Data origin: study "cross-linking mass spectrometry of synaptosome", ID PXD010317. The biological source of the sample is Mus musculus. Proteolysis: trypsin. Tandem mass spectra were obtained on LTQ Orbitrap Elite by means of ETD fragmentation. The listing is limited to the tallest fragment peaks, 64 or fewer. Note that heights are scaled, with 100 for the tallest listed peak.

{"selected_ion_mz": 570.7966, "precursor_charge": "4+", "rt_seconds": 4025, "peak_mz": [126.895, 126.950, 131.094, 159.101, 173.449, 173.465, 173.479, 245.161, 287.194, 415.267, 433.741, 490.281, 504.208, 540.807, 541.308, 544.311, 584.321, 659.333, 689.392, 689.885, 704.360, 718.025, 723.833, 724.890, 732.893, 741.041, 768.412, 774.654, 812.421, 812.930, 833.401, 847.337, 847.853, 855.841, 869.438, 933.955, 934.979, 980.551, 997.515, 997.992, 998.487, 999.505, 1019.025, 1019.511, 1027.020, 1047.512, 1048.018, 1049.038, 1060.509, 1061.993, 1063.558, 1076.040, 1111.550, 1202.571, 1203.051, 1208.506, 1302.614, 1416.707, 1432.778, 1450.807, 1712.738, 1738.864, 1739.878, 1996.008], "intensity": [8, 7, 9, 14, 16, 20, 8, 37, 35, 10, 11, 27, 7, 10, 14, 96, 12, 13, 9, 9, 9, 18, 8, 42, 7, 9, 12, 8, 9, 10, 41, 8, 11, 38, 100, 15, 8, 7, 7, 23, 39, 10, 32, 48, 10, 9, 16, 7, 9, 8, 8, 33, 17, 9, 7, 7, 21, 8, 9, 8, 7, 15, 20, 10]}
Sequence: LGGAVEDSSSPPSTLNLSGAHRK
P(correct): 0.99
PTMs: none
Chemical formula: C95H158N30O35
Monoisotopic mass: 2279.1506 Da
Precursor mass error: +2.9 ppm
Intensity explained: 60%
Bond coverage: 13 of 22
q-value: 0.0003
Protein: Caytaxin (Atcay, Q8BHE3)
Position in protein: 37-59
Protein's organism: Mus musculus
Neutral mass: 2279.157 Da
Order taken from the database: L1-G2, A4-V5, S10-P12, N16-H21
Assigned peaks:
131.09 → z1+
287.19 → z2+
433.74 → z8++
490.28 → z9++
540.81 → z10++
584.32 → z11++
724.89 → z14++
768.41 → z15++
869.44 → z17++
933.96 → z18++
1019.03 → z20++
1047.51 → z21++
245.16 → c3+
415.27 → c5+
544.31 → c6+
659.33 → c7+
833.40 → c9+
1302.61 → c14+
997.99 → c21++
1076.04 → c22++
1738.86 → z17+H+
998.49 → c21++ iso1
1048.02 → z21++ iso1
1739.88 → z17+H+ iso1